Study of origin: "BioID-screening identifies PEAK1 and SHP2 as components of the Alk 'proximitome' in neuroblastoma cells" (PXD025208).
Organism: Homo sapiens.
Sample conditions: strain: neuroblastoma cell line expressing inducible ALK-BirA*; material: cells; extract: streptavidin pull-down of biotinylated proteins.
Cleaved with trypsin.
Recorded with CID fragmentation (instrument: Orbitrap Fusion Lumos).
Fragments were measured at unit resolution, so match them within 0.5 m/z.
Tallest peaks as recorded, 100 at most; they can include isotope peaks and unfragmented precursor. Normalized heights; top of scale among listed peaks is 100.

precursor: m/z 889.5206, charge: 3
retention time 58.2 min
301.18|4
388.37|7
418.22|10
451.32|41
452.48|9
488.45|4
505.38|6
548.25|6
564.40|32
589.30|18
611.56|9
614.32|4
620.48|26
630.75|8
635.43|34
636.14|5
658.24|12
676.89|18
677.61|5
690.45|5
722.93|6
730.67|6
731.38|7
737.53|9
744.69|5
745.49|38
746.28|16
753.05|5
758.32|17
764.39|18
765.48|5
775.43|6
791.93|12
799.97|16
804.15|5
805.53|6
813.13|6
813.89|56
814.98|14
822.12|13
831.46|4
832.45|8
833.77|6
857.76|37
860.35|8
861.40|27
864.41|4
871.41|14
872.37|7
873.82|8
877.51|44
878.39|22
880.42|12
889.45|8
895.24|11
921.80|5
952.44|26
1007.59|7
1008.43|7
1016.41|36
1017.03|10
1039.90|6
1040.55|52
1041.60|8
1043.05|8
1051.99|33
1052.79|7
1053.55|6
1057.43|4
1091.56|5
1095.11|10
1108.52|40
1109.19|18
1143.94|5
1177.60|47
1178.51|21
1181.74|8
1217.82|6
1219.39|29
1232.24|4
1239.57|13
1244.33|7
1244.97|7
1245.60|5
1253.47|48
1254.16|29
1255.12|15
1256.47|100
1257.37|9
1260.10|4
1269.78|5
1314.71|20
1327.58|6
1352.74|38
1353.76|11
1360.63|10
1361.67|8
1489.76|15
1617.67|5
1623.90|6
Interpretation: [+304.2071]-K[+304.2071]SENTAIHHYLEALK[+304.2071], 99%
Cleavages seen: 11 of 14; Source protein: Interferon-induced protein with tetratricopeptide repeats 5 (IFIT5, Q13325); Residues: 391-405; Precursor neutral mass: 2665.540 Da; Order taken from the database: S2-E3, N4-A6
Labelled peaks: 451.32 y1, 564.40 y2, 635.43 y3, 764.39 y4, 877.51 y5, 1040.55 y6, 1177.60 y7, 589.30 y7²⁺, 1314.71 y8, 658.24 y8²⁺, 857.76 y12²⁺, 737.53 b1, 1239.57 b6, 620.48 b6²⁺, 1352.74 b7, 676.89 b7²⁺, 1489.76 b8, 745.49 b8²⁺, 813.89 b9²⁺, 952.44 b11²⁺, 1016.41 b12²⁺, 1051.99 b13²⁺, 1108.52 b14²⁺, 1007.59 b12-H2O²⁺, 1043.05 b13-H2O²⁺, 791.93 y11-NH3²⁺ or y11-H2O²⁺, 452.48 y1 iso1, 765.48 y4 iso1, 878.39 y5 iso1, 1041.60 y6 iso1, 1178.51 y7 iso1, 1353.76 b7 iso1